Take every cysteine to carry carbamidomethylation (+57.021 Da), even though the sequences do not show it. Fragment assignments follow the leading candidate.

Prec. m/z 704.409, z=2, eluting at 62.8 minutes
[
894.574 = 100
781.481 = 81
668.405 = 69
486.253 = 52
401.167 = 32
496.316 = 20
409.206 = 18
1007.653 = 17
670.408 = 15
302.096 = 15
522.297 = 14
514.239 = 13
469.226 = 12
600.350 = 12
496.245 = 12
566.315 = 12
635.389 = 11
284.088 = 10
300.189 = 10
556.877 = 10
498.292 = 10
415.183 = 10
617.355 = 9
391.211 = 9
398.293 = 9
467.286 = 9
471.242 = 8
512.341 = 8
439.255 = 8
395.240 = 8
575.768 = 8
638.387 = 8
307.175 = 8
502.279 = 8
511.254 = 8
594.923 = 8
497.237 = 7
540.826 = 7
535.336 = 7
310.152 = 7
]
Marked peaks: 496.316 y4; 668.405 y6; 781.481 y7; 894.574 y8; 1007.653 y9; 401.167 b4; 514.239 b5; 617.355 y11-H2O^2; 496.245 b5-H2O; 486.253 a5; 284.088 internal-GED-H2O; 302.096 internal-GED; 415.183 internal-GEDI; 471.242 internal-EDIL
Matches:
- VGEDILITAHVLK: probable
Mods: none
Chemical formula: C64H110N16O19
Cleavages seen: 5 of 12
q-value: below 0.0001
Protein match: Acyl-coenzyme A thioesterase 13 (ACOT13, F6QGE6)
Position in protein: 179-191
Order not shown by the fragments: V1-D4, T8-A9, H10-K13

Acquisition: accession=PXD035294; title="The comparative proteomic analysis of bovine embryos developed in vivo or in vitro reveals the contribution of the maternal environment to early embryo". The specimen is from Bos taurus. The sample: material: pool of 4 embryos; time: 4-6 cell stage. The digestion used trypsin. Analysis was carried out on timsTOF.